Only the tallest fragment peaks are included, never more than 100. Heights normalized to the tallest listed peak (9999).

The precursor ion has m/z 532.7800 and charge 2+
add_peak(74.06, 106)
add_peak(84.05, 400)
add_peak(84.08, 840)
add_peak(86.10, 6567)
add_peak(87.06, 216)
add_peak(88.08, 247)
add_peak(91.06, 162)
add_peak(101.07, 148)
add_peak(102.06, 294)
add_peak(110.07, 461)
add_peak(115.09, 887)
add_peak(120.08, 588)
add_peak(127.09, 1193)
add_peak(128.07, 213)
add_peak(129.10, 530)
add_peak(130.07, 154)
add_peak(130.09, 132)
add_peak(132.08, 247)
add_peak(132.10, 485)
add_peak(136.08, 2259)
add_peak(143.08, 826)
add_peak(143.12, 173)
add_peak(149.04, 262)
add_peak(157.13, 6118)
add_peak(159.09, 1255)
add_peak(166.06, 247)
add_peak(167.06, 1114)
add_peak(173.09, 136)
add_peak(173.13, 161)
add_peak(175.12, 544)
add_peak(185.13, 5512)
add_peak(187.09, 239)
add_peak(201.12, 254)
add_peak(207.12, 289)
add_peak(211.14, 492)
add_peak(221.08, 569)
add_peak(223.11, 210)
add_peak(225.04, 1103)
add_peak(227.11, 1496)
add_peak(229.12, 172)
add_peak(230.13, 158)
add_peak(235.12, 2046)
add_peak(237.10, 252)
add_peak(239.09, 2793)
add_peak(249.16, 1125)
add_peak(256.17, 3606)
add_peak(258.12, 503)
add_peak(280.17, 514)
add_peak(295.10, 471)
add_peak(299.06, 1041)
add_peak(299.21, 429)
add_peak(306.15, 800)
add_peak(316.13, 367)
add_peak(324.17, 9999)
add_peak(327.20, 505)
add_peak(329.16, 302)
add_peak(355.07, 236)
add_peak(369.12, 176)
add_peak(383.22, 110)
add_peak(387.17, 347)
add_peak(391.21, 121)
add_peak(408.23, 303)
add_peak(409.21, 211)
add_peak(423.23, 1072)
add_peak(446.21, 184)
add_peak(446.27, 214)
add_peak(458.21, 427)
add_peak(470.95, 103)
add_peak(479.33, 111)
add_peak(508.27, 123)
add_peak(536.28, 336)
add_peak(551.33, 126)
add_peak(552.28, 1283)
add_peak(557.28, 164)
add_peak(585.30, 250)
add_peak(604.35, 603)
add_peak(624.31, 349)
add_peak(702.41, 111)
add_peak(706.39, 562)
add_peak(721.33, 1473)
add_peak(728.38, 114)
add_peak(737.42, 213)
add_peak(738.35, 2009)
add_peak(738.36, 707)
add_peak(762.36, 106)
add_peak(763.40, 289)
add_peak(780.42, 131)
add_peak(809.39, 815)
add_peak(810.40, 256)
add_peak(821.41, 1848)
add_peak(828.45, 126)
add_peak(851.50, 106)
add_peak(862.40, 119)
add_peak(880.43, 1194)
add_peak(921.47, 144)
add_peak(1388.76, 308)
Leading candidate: ALAAWEVPHA
Match confidence: 0.99
Formula: C50H73N13O13
Precursor mass error: +0.3 ppm
Explained intensity: 64%
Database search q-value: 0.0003
Organism: Pseudomonas aeruginosa
Observed mass: 1063.545 Da
Stretches of unproven order: A1-L2, H9-A10
Marked peaks:
imm(E-18) 84.05
imm(L/I) 86.10
imm(E) 102.06
imm(H) 110.07
int. AA-28 115.09
int. AA 143.08
a2 157.13
imm(W) 159.09
b2 185.13
int. EV-28 201.12
int. PH-28 207.12
y2 227.11
int. EV 229.12
int. AW-28 230.13
int. PH 235.12
b3 256.17
int. AW 258.12
a4 299.21
y3-18 306.15
int. WE 316.13
y3 324.17
b4 327.20
int. AAW 329.16
int. AWE 387.17
y4 423.23
int. AAWE 458.21
y5 552.28
b6-18 624.31
y6 738.35
y7 809.39
y8 880.43

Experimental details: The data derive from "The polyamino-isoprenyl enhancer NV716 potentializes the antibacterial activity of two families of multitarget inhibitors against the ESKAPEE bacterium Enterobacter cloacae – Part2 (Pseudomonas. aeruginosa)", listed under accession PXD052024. Source species: Pseudomonas aeruginosa BWHPSA046. Sample conditions: strain: PAO1; material: total cell lysate; extract: streptavidin enrichment of desthiobiotin-clicked proteins. Protease for the digest: trypsin. Run on Q Exactive Plus. Processing: isotope clusters collapsed and converted to charge 1; other peaks left as measured.